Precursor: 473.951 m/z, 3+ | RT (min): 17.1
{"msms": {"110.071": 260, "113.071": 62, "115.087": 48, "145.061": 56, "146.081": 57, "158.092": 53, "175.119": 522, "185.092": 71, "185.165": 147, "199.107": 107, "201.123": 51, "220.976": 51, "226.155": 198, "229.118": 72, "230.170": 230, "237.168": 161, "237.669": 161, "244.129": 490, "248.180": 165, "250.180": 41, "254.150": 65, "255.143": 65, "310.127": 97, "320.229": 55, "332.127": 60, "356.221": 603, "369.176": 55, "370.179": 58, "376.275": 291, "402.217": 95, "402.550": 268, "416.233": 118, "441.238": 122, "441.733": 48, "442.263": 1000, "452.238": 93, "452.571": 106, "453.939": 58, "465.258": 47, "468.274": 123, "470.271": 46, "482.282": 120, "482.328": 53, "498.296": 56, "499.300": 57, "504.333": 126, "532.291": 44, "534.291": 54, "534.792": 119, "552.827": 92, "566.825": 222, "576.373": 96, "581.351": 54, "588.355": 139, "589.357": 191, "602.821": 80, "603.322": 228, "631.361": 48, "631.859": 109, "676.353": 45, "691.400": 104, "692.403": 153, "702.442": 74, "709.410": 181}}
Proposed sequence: [TMT6plex]-IRPDQVGHIR, 99%
PTMs: a TMT 6/10/11-plex tag on the N-terminus | Monoisotopic mass: 1418.8309 Da | Intensity explained: 30% | Bonds covered: 7 of 9 | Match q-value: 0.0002 | Residues the ladder does not order: I1-R2, P3-D4
What each peak is: y1 +R (175.119), y4 +GHI (482.282), y5 +V (581.351), y6 +Q (709.410), b2^2+ +[TMT6plex]-IR (250.180), b4^2+ +PD (356.221), b7^2+ +QVG (498.296), b8^2+ +H (566.825), y1-NH3 (158.092), y4-NH3 (465.258), y8-H2O^2+ (452.238), b2-NH3 (482.328), parent-NH3^3+ (468.274), H immonium (110.071), cleaved tag (230.170)

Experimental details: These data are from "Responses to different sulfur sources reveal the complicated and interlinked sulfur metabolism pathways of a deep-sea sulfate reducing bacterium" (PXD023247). The sample material stems from Oceanidesulfovibrio marinus. For digestion, trypsin was used. The spectra come from Q Exactive Plus, and fragmentation was by HCD.